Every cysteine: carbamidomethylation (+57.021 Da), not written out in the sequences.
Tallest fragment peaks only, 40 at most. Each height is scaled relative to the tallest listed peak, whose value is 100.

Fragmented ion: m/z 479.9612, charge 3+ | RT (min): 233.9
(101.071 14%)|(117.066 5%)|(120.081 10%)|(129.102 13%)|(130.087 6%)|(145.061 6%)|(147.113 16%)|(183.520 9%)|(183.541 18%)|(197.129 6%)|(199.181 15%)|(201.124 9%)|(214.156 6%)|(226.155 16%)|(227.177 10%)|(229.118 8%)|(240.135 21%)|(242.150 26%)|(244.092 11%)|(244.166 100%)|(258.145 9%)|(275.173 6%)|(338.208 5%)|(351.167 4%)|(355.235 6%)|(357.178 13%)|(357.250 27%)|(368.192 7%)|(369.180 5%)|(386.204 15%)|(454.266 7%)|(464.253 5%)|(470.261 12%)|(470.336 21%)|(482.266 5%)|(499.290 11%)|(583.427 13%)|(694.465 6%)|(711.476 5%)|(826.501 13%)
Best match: GSLQILDQLLLPK, 0.99
Modified residues: none; Precursor mass error: +1.0 ppm; Share of listed intensity explained: 83%; Bonds covered: 10 of 12; Protein's organism: Homo sapiens; Observed mass: 1436.862 Da
What each peak is:
(101.071 14%) Imm-Q|(117.066 5%) a2|(120.081 10%) none|(129.102 13%) y1-H2O|(130.087 6%) y1-NH3|(145.061 6%) b2|(147.113 16%) y1|(183.520 9%) none|(183.541 18%) none|(197.129 6%) none|(199.181 15%) internal IL-CO|(201.124 9%) internal SL|(214.156 6%) internal LQ-CO|(226.155 16%) y2-H2O|(227.177 10%) internal IL|(229.118 8%) internal LD|(240.135 21%) b3-H2O|(242.150 26%) internal LQ|(244.092 11%) internal DQ|(244.166 100%) y2|(258.145 9%) b3|(275.173 6%) none|(338.208 5%) none|(351.167 4%) none|(355.235 6%) internal LQI|(357.178 13%) internal LDQ|(357.250 27%) y3|(368.192 7%) b4-H2O|(369.180 5%) b4-NH3|(386.204 15%) b4|(454.266 7%) none|(464.253 5%) none|(470.261 12%) internal QILD|(470.336 21%) y4|(482.266 5%) b5-NH3|(499.290 11%) b5|(583.427 13%) none|(694.465 6%) none|(711.476 5%) y6|(826.501 13%) y7

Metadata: This one is from Homo sapiens. The sample: material: high-grade serous ovarian tumour tissue; clinical group: high-grade serous ovarian cancer. Protein cleavage by trypsin. How were the ions fragmented? By HCD.